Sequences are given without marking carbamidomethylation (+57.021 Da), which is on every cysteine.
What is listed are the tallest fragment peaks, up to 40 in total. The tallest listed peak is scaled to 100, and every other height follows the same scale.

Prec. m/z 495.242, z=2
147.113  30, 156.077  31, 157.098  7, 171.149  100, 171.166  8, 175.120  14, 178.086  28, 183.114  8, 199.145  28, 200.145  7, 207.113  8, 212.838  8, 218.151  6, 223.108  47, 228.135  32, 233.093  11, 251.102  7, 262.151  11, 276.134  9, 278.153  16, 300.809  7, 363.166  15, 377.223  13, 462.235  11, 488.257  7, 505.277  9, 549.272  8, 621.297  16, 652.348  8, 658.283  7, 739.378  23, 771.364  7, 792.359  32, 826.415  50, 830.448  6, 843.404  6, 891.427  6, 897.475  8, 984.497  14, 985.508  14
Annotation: 147.11 -> y_1; 278.15 -> y_2; 377.22 -> y_3; 505.28 -> y_4; 652.35 -> y_5; 739.38 -> y_6; 826.42 -> y_7; 251.10 -> b_2; 488.26 -> y_4-NH3; 233.09 -> b_2-H2O; 223.11 -> a_2; 363.17 -> int. SFQ; 462.24 -> int. SFQV
ID: YSSFQVMK
Certainty: very strong, 99%
Modified residues: none
Formula: C45H68N10O13S
Calculated monoisotopic mass: 988.4688 Da
Measured neutral mass: 988.469 Da
Order taken from the database: none

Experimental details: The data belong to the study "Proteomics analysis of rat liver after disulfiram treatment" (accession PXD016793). Origin (species): Rattus norvegicus. Conditions of this sample: strain: Sprague-Dawley; material: liver; treatment: disulfiram; dose: 100 mg/kg body weight; medium: standard diet; time: 12 weeks. The protease here was trypsin. Acquisition details: instrument Q Exactive, fragmentation HCD.